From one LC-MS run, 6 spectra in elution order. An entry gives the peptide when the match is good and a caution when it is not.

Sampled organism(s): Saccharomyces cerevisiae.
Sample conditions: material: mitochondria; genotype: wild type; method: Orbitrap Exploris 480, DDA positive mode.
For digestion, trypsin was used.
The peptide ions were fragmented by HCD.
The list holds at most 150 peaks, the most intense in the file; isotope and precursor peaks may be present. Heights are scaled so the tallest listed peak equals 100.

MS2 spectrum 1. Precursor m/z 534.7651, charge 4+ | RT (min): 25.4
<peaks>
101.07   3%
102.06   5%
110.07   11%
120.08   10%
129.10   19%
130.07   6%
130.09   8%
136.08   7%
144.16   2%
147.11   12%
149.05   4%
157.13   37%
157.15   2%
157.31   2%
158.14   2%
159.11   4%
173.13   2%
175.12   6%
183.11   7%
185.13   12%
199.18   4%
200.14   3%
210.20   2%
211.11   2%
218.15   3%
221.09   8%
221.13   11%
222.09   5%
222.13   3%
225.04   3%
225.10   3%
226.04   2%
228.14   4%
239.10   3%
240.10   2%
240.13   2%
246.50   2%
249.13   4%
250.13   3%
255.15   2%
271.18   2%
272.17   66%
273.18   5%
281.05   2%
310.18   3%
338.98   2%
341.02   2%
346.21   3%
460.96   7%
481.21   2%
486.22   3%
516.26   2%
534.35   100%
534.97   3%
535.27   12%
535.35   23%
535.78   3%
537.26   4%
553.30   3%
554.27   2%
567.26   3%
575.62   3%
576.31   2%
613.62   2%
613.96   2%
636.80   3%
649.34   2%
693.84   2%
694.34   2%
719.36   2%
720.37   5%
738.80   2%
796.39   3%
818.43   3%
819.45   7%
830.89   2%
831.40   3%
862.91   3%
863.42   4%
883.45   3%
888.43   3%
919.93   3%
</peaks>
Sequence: ALLNN[Deamidated]SHLFHQM[Oxidation]HTEAQK [70%] / ALLN[Deamidated]NSHLFHQM[Oxidation]HTEAQK [10%]
Too few site-determining ions to place the modification firmly.
Neutral mass: 2135.031 Da
Annotated peaks for the leading candidate: 147.11 y1 +K, 346.21 y3 +AQ, 576.31 y5 +TE, 636.80 y10++, 537.26 y13+++ +SHL, 862.91 y14++ +N[Deamidated], 575.62 y14+++, 919.93 y15++ +N, 613.62 y15+++, 185.13 b2 +AL, 831.40 b14++, 129.10 y1-H2O, 130.09 y1-NH3, 486.22 y8-NH3++, 796.39 y13-H2O++, 157.13 a2, 101.07 imm. Q, 102.06 imm. E, 110.07 imm. H, 120.08 imm. F, 158.14 a2 isotope

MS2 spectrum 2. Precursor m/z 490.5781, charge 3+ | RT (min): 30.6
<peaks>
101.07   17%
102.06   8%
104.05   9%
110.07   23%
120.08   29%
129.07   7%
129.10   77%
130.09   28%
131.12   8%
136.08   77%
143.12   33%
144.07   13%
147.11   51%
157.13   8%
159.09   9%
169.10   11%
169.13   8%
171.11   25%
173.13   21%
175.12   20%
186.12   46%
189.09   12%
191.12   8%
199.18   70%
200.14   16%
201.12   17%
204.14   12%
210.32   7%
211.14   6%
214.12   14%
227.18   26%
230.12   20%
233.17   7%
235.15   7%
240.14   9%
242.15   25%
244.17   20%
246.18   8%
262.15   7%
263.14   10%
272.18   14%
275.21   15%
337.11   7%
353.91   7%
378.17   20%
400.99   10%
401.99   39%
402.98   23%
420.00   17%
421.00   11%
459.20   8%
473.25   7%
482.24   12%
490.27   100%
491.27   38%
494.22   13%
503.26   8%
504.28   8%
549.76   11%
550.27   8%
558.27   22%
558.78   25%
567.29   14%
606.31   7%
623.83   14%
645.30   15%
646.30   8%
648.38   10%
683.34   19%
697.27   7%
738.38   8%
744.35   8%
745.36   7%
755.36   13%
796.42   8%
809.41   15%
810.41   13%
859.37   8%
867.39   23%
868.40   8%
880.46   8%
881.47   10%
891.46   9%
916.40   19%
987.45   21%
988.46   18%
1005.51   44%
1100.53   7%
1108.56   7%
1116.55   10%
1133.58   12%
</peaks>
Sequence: NVGVLAGN[Deamidated]SVHMDR [75%]
Neutral mass: 1468.712 Da
Annotated peaks: 175.12 y1 +R, 744.35 y6, 859.37 y7 +N[Deamidated], 916.40 y8 +G, 987.45 y9 +A, 494.22 y9++, 1100.53 y10 +L, 214.12 b2 +NV, 186.12 a2, 104.05 imm. M, 110.07 imm. H, 745.36 y6 isotope

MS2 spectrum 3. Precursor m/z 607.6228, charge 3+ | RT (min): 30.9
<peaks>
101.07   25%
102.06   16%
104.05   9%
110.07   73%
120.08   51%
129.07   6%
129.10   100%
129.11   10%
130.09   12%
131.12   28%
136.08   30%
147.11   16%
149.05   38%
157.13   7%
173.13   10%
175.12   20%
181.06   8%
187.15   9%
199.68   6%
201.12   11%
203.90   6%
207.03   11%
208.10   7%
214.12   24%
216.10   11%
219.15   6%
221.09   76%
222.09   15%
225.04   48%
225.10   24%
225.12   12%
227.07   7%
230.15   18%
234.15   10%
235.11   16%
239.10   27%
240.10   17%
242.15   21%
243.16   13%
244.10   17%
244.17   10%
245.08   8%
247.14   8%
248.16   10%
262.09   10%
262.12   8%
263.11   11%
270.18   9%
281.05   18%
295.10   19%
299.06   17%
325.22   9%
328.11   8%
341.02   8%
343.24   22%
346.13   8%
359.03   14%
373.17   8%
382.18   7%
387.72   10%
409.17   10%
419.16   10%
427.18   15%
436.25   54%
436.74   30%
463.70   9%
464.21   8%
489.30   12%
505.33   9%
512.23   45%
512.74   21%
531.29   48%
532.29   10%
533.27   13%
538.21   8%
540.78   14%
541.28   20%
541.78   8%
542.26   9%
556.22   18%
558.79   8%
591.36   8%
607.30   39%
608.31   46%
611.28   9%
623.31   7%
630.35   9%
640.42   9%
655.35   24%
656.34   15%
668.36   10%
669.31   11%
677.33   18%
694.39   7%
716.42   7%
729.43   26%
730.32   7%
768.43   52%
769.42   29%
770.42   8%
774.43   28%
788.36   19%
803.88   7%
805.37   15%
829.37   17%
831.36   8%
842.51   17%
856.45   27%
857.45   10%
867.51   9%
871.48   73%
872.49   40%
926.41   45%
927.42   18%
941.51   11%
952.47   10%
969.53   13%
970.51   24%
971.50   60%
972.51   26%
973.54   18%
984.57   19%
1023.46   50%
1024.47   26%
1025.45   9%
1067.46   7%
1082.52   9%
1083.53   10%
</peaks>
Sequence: HSAMELKPPSMASYDR via the M+1 peak [99%]
Formula: C77H122N22O25S2; Intensity explained: 20%; From protein: Glutamate--tRNA ligase, mitochondrial (MSE1, P48525); Position in protein: 152-167; Taxon: Saccharomyces cerevisiae; Neutral mass: 1819.847 Da (M+1 peak)
Annotated peaks: 175.12 y1 +R, 611.28 y5, 829.37 y7 +SM, 926.41 y8 +P, 463.70 y8++, 1023.46 y9 +P, 512.23 y9++, 225.10 b2 +HS, 427.18 b4 +AM, 556.22 b5 +E, 669.31 b6 +L, 409.17 b4-H2O, 538.21 b5-H2O, 102.06 imm. E, 104.05 imm. M, 110.07 imm. H, 129.11 imm. R, 136.08 imm. Y, 464.21 y8++ isotope, 512.74 y9++ isotope, 927.42 y8 isotope, 1024.47 y9 isotope

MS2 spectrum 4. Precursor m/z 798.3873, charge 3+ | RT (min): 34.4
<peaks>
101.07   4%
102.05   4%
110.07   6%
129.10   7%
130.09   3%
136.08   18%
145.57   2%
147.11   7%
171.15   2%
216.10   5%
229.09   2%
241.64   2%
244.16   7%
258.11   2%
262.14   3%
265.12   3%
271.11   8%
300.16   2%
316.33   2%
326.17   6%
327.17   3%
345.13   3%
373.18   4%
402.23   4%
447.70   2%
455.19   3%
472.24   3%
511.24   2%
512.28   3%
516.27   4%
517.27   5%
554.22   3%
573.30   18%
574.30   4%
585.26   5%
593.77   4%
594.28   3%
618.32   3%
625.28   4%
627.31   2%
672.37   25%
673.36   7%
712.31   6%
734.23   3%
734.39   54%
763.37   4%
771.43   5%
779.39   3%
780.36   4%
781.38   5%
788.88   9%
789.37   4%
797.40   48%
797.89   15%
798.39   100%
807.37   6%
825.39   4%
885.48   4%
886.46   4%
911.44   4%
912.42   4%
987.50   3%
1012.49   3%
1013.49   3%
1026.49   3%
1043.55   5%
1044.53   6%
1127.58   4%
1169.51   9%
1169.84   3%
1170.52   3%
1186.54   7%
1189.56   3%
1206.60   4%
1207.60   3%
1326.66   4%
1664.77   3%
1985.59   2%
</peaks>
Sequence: QGTFHASISQEYGTN[Deamidated]VVGGTNPK [85%]
Formula: C103H157N29O37; Intensity explained: 32%; From protein: Succinate--CoA ligase [ADP-forming] subunit alpha, mitochondrial (LSC1, P53598); Position in protein: 48-70; Taxon: Saccharomyces cerevisiae; Neutral mass: 2392.140 Da
Annotated peaks: 147.11 y1 +K, 244.16 y2 +P, 516.27 y5 +GTN, 573.30 y6 +G, 672.37 y7 +V, 771.43 y8 +V, 886.46 y9 +N[Deamidated], 987.50 y10 +T, 1044.53 y11 +G, 1664.77 y16, 1186.54 b11, 593.77 b11++, 129.10 y1-H2O, 130.09 y1-NH3, 1189.56 y12-H2O, 554.22 b5-NH3, 712.31 b7-NH3, 825.39 b8-NH3, 911.44 b9-H2O, 912.42 b9-NH3, 1169.51 b11-NH3, 585.26 b11-NH3++, 101.07 a1, 216.10 internal SQ, 258.11 internal QE, 102.05 imm. E, 110.07 imm. H, 136.08 imm. Y, 1170.52 b11-NH3 isotope

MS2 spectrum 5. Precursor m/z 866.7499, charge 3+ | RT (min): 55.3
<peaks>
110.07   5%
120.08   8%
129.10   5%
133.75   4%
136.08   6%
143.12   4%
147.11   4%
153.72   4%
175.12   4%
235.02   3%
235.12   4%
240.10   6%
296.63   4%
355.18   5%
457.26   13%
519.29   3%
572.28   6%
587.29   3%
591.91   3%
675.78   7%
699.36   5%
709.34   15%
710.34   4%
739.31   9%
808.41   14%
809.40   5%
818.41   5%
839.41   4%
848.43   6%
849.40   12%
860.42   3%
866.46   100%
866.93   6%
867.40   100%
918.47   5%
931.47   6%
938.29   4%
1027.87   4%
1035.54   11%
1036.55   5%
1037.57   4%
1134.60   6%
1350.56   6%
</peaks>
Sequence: EQEDPHAIAEDDIVNIVHDAPNR via the M+1 peak [90%]
Formula: C109H169N33O41; Intensity explained: 28%; From protein: Mitochondrial membrane protein FMP33 (FMP33, P46998); Position in protein: 63-85; Taxon: Saccharomyces cerevisiae; Neutral mass: 2597.228 Da (M+1 peak)
Annotated peaks: 175.12 y1 +R, 457.26 y4 +APN, 572.28 y5 +D, 709.34 y6 +H, 355.18 y6++, 808.41 y7 +V, 1035.54 y9 +NI, 1134.60 y10 +V, 839.41 y15++, 931.47 y17++ +AI, 1350.56 b12, 675.78 b12++, 240.10 b2-H2O, 860.42 precursor-H2O+++, 235.12 internal PH, 110.07 imm. H, 710.34 y6 isotope, 1036.55 y9 isotope

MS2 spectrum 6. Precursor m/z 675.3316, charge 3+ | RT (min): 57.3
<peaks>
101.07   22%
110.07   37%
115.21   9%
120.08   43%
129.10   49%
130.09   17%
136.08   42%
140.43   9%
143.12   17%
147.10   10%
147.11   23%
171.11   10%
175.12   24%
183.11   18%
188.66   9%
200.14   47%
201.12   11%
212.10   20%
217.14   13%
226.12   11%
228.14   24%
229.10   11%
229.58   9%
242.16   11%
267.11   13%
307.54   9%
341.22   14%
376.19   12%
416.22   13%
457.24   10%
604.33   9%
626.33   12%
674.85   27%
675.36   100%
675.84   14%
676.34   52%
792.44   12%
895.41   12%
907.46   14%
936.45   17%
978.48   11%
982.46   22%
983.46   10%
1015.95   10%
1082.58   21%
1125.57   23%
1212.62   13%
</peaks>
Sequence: NLLSNTVNNASSTSYFYK via the M+1 peak [50%] / NLLSN[Deamidated]TVNNASSTSYFYK [15%] / NLLSNTVN[Deamidated]NASSTSYFYK [15%] / NLLSNTVNN[Deamidated]ASSTSYFYK [10%]
The 1 Da shift has two readings: isotope or deamidation.
From protein: Mitochondrial division protein 1 (MDV1, P47025); Position in protein: 43-60; Taxon: Saccharomyces cerevisiae; Neutral mass: 2022.973 Da (M+1 peak)
Annotated peaks for the leading candidate: 147.11 y1 +K, 457.24 y3 +FY, 895.41 y7, 982.46 y8 +S, 228.14 b2 +NL, 341.22 b3 +L, 129.10 y1-H2O, 130.09 y1-NH3, 626.33 b6-NH3, 200.14 a2, 120.08 imm. F, 136.08 imm. Y, 983.46 y8 isotope